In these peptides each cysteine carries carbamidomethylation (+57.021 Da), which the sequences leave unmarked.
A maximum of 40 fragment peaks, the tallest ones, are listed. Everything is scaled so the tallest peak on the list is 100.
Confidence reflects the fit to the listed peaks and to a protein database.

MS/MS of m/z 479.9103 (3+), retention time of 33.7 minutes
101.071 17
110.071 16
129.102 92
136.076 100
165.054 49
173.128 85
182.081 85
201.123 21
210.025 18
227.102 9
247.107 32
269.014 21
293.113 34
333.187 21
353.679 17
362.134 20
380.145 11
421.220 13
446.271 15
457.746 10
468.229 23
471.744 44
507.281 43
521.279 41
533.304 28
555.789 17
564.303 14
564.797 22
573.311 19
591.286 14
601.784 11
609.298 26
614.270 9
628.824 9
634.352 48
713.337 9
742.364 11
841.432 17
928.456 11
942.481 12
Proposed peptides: {"SLKCRAPEVSQY": "90%"}
Modified residues: only the fixed ones
Elemental formula: C61H100N18O20S
Calculated mass: 1436.7082 Da
Share of listed intensity explained: 46%
Backbone bonds with an ion: 5 of 11
Source protein: AP-2 complex subunit beta (AP2B1, P63010)
Organism: Homo sapiens
Measured neutral mass: 1436.709 Da
Stretches of unproven order: S1-L2, K3-E8
Ion assignments:
101.071 17 Imm-Q
110.071 16 n/a
129.102 92 n/a
136.076 100 Imm-Y
165.054 49 n/a
173.128 85 a(2)
182.081 85 y(1)
201.123 21 b(2)
210.025 18 n/a
227.102 9 internal PE
247.107 32 n/a
269.014 21 n/a
293.113 34 y(2)-NH3
333.187 21 n/a
353.679 17 n/a
362.134 20 n/a
380.145 11 y(3)-NH3
421.220 13 n/a
446.271 15 n/a
457.746 10 n/a
468.229 23 n/a
471.744 44 b(8)++
507.281 43 n/a
521.279 41 b(9)++
533.304 28 n/a
555.789 17 b(10)-H2O++
564.303 14 n/a
564.797 22 b(10)++
573.311 19 n/a
591.286 14 n/a
601.784 11 n/a
609.298 26 n/a
614.270 9 n/a
628.824 9 b(11)++
634.352 48 n/a
713.337 9 n/a
742.364 11 n/a
841.432 17 n/a
928.456 11 n/a
942.481 12 b(8)

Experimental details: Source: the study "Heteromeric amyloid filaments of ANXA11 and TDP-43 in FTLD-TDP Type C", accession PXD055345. Material from Homo sapiens was analysed. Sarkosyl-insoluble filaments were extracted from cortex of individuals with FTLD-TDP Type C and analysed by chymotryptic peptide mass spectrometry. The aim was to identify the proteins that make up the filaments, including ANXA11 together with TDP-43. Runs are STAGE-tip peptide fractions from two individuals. Sample details: material: prefrontal cortex, sarkosyl-insoluble filament extract; clinical group: FTLD-TDP type C; extract: sarkosyl-insoluble, chymotrypsin digest; fraction: 3. The proteins underwent chymotrypsin digestion. Spectra from Q Exactive Plus, fragmentation method HCD.